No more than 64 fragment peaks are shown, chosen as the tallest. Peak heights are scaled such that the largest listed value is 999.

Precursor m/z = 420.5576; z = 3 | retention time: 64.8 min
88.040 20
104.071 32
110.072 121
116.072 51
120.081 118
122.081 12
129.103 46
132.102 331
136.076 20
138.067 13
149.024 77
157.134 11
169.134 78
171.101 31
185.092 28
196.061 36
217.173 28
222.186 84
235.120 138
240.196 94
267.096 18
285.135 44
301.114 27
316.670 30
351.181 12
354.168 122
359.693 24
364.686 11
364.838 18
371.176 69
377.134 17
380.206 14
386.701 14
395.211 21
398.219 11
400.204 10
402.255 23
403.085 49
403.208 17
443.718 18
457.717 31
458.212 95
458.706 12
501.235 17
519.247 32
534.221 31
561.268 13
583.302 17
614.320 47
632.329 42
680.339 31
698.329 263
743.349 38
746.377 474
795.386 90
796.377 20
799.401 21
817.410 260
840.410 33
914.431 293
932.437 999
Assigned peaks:
132.10,y1 +L
235.12,b2 +HP
519.25,b4 +HF
632.33,b5 +L
316.67,b5++
746.38,b6 +N
817.41,b7 +A
932.44,b8 +D
354.17,b3-H2O
501.24,b4-H2O
614.32,b5-H2O
364.69,b6-H2O++
799.40,b7-H2O
400.20,b7-H2O++
914.43,b8-H2O
457.72,b8-H2O++
458.21,b8-NH3++
285.14,int(HF)
301.11,int(NAD)
398.22,int(HFL)
88.04,D immonium
110.07,H immonium
120.08,F immonium
Shortlist:
1. HPHFLNADPVL 99%
Mass error: +4.1 ppm | Intensity explained: 69% | Backbone bonds with an ion: 7 of 10 | Taxon: Homo sapiens | Neutral mass: 1258.651 Da

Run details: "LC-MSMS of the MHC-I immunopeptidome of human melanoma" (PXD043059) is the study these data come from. The analysed material came from Homo sapiens. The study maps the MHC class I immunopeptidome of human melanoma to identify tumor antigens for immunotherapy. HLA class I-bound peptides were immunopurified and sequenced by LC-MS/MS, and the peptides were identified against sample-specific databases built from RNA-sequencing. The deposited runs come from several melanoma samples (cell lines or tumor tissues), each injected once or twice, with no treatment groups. Conditions of this sample: extract: MHC class I immunoprecipitated peptides. The analysis was done without digesting the sample with a protease. The instrument in this experiment was orbitrap.